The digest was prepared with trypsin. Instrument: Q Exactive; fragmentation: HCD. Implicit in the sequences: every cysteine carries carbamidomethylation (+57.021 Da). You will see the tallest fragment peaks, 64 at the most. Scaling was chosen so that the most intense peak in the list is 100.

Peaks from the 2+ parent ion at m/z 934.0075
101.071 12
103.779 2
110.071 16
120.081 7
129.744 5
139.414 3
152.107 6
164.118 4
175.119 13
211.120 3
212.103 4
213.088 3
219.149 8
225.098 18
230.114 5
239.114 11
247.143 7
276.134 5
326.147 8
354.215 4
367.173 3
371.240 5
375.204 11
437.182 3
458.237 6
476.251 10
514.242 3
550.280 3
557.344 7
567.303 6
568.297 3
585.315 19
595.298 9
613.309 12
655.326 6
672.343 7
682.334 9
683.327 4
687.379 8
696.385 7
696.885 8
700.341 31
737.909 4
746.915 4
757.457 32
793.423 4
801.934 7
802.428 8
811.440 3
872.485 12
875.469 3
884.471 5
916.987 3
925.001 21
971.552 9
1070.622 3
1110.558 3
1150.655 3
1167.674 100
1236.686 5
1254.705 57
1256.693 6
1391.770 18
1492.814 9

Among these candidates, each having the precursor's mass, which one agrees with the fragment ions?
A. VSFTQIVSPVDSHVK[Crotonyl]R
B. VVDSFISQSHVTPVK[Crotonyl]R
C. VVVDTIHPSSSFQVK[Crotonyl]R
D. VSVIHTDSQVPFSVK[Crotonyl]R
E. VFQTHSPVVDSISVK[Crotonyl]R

E fits best.

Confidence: 99%
Fragment annotation:
mz,ion
101.07,immonium Q
110.07,immonium H
120.08,immonium F
175.12,y1
211.12,int(TH-CO)
212.10,int(QT-H2O)
219.15,a2
225.10,int(HS)
230.11,int(QT)
239.11,int(TH)
247.14,b2
276.13,int(FQ)
326.15,int(THS)
354.22,y2-NH3
367.17,int(QTH)
371.24,y2
375.20,b3
458.24,b4-H2O
476.25,b4
514.24,int(FQTH)
557.34,y4
585.32,a5
595.30,b5-H2O
613.31,b5
672.34,a6
682.33,b6-H2O
687.38,y12-H2O++
696.39,y12++
696.89,y12++ iso1
700.34,b6
737.91,y13-H2O++
746.92,y13++
757.46,y6
801.93,y14-H2O++
802.43,y14-NH3++
872.49,y7
875.47,y15-H2O++
884.47,y15++
925.00,parent-H2O++
971.55,y8
1070.62,y9
1110.56,b10
1150.66,y10-NH3
1167.67,y10
1236.69,y11-H2O
1254.71,y11
1391.77,y12
1492.81,y13